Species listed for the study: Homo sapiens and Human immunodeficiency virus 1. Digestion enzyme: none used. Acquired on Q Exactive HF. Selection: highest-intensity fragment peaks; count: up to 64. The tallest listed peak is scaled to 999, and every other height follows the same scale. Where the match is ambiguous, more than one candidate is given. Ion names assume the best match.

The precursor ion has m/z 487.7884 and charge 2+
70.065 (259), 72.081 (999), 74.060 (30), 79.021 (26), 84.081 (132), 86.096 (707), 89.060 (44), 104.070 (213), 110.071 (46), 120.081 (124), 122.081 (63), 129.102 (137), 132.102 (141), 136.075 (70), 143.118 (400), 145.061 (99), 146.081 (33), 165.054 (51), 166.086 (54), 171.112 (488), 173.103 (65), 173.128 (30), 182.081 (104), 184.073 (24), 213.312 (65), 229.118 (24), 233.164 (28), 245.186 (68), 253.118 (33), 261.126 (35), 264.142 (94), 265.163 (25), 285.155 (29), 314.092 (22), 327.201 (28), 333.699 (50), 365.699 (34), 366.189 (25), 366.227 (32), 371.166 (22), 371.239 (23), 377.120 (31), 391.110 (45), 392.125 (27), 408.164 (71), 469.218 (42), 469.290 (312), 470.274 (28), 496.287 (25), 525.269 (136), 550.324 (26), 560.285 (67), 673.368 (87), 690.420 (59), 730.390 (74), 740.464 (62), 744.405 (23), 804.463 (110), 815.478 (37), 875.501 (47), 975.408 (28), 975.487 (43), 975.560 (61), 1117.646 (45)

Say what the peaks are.
y1 at 132.102, y2 at 245.186, y6 at 690.420, y7 at 804.463, y8 at 875.501, b2 at 171.112, b3 at 285.155, b5 at 470.274, b7 at 730.390, b7²⁺ at 365.699, y7-CH4SO at 740.464, a2 at 143.118, internal-LM(ox) at 261.126, imm(V) at 72.081, imm(K-NH3) at 84.081, imm(L/I) at 86.096

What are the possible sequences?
{"VANGKLM(ox)IL": "99%"}